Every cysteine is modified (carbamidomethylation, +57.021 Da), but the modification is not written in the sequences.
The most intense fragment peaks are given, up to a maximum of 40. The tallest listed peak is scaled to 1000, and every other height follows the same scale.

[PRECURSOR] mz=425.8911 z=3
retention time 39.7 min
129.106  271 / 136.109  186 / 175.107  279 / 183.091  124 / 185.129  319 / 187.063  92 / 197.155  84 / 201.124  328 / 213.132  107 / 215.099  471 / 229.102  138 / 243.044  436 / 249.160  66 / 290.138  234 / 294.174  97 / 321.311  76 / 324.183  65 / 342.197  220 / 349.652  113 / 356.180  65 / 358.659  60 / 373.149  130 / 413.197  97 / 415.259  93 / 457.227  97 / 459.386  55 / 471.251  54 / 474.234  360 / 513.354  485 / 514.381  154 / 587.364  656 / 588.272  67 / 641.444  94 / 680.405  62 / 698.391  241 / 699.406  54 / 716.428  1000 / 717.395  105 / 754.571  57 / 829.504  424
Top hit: EVIDMELSALR (confidence 0.90)
Modified residues: none
Calculated mass: 1274.6540 Da
Precursor mass error: -2.0 ppm
Matched intensity: 10%
Bonds covered: 3 of 10
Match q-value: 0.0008
From protein: E3 ubiquitin-protein ligase RNF213 (RNF213, Q63HN8)
Residues: 2137-2147
Protein's organism: Homo sapiens
Neutral mass: 1274.651 Da
Order not fixed by the main ion series: E1-I3, E6-R11
Peaks accounted for: b3 = 342.197; b4 = 457.227; b5 = 588.272; b3-H2O = 324.183; a2 = 201.124

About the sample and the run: Derived from Homo sapiens. Experimental condition: strain: HEK293 Flp-In T-REx; material: whole cell lysate; medium: SILAC DMEM high glucose with 10% dialyzed FBS; time: 72 h after siRNA transfection; silac mix: TRABD siRNA versus non-targeting siRNA. The protease here was trypsin. Mass spectrometer Orbitrap Ascend, fragmentation HCD.